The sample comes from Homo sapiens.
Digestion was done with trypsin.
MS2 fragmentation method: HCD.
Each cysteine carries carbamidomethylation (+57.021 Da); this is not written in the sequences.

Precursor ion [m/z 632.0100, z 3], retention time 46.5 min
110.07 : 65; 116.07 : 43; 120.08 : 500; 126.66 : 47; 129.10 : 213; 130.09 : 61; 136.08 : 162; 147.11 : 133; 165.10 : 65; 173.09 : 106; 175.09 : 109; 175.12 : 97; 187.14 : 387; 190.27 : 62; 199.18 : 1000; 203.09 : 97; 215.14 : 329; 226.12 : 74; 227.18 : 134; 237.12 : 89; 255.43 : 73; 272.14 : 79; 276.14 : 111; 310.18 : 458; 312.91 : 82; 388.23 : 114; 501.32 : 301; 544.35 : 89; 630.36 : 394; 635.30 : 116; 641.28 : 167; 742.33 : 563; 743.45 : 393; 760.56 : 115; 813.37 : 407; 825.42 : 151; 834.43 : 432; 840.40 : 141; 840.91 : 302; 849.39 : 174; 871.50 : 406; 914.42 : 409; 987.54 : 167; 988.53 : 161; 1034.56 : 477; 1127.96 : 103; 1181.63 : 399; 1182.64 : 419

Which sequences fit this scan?
LIEDNKFYQLELVNR [0.99]

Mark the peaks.
immonium F = 120.08, immonium Y = 136.08, y1 = 175.12, a2 = 199.18, b2 = 227.18, y2-NH3 = 272.14, y3 = 388.23, y4 = 501.32, y5 = 630.36, y6 = 743.45, y13-H2O++ = 825.42, y13++ = 834.43, y7 = 871.50, y8 = 1034.56, y9 = 1181.63, y9 isotope = 1182.64

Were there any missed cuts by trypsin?
Uncut after K6; total 1.

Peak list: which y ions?
y1, y3, y4, y5, y6, y7, y8, y9 and y13.